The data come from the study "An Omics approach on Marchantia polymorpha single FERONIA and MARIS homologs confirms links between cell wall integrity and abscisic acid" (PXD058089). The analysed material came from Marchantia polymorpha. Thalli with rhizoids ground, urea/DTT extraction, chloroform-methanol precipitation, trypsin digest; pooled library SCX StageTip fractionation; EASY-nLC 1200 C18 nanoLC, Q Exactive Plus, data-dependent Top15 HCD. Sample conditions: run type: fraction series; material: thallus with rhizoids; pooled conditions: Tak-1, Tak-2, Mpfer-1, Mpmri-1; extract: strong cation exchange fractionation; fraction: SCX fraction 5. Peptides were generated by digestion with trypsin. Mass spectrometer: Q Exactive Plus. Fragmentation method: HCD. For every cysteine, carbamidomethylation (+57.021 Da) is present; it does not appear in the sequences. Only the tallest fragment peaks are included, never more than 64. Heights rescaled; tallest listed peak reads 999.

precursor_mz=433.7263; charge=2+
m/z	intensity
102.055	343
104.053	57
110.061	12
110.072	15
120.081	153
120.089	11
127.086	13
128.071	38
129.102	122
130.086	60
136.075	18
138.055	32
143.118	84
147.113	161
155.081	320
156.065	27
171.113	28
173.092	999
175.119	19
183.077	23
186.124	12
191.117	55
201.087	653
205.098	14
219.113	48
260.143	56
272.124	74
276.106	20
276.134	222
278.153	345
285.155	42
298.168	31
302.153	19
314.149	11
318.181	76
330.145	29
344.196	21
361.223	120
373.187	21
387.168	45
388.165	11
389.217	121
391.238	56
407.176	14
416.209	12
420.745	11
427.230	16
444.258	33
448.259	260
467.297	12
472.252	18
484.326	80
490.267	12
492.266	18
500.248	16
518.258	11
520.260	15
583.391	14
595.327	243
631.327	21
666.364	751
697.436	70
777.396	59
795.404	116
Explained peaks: 102.055 (Imm-E); 104.053 (Imm-M); 120.081 (Imm-F); 129.102 (y(1)-18); 130.086 (y(1)-17); 143.118 (internal-GL-28); 147.113 (y(1)); 171.113 (internal-GL); 173.092 (a(2)); 183.077 (b(2)-18); 191.117 (internal-AF-28); 201.087 (b(2)); 205.098 (internal-FG); 219.113 (internal-AF); 260.143 (y(2)-18); 272.124 (b(3)); 276.134 (internal-AFG); 278.153 (y(2)); 298.168 (y(5)^2); 302.153 (internal-GLM); 318.181 (internal-FGL); 389.217 (internal-AFGL); 391.238 (y(3)); 448.259 (y(4)); 595.327 (y(5)); 666.364 (y(6)); 777.396 (y(7)-18); 795.404 (y(7))
Candidate: AEAFGLMK (confidence 0.99)
Modified residues: none
Formula: C39H63N9O11S
Mass error: +1.5 ppm
Intensity explained: 81%
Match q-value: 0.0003
Observed mass: 865.438 Da
Order taken from the database: none